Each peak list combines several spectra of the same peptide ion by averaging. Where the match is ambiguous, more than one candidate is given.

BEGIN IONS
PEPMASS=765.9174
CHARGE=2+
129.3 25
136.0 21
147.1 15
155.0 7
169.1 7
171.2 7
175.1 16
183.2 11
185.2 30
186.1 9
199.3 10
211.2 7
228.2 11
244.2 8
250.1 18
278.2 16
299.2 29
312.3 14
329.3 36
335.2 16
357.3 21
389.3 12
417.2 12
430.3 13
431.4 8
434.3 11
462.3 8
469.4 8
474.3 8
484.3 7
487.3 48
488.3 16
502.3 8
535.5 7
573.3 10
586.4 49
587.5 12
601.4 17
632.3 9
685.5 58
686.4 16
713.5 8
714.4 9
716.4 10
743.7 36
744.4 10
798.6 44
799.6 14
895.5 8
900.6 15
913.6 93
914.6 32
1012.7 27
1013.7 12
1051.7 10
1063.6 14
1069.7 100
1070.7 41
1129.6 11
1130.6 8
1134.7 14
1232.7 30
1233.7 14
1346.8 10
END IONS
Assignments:
| m/z | ion |
|---|---|
| 175.1 | y1 +R |
| 329.3 | y3 +PG |
| 430.3 | y4 +T |
| 487.3 | y5 +G |
| 586.4 | y6 +V |
| 685.5 | y7 +V |
| 798.6 | y8 +I |
| 913.6 | y9 +D |
| 1012.7 | y10 +V |
| 1069.7 | y11 +G |
| 535.5 | y11 2+ |
| 1232.7 | y12 +Y |
| 1346.8 | y13 +N |
| 185.2 | b2 +AL |
| 299.2 | b3 +N |
| 462.3 | b4 +Y |
| 312.3 | y3-NH3 |
| 469.4 | y5-H2O |
| 1051.7 | y11-H2O |
| 502.3 | b5-NH3 |
| 601.4 | b6-NH3 |
| 716.4 | b7-NH3 |
| 434.3 | a4 |
| 136.0 | immonium Y |
| 488.3 | y5 13C |
| 587.5 | y6 13C |
| 686.4 | y7 13C |
| 799.6 | y8 13C |
| 914.6 | y9 13C |
| 1013.7 | y10 13C |
| 1070.7 | y11 13C |
| 1233.7 | y12 13C |
Proposed sequence: ALNYGVDIVVGTPGR
P(correct): 99%
Could also be: none
Molecular formula: C68H111N19O21
Theoretical neutral mass: 1529.8202 Da
Intensity explained: 69%
Bonds covered: 12 of 14

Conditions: Sampled organism(s): Zea mays. MS/MS fragmentation: HCD. MS2 resolution: low (0.5 m/z tolerance).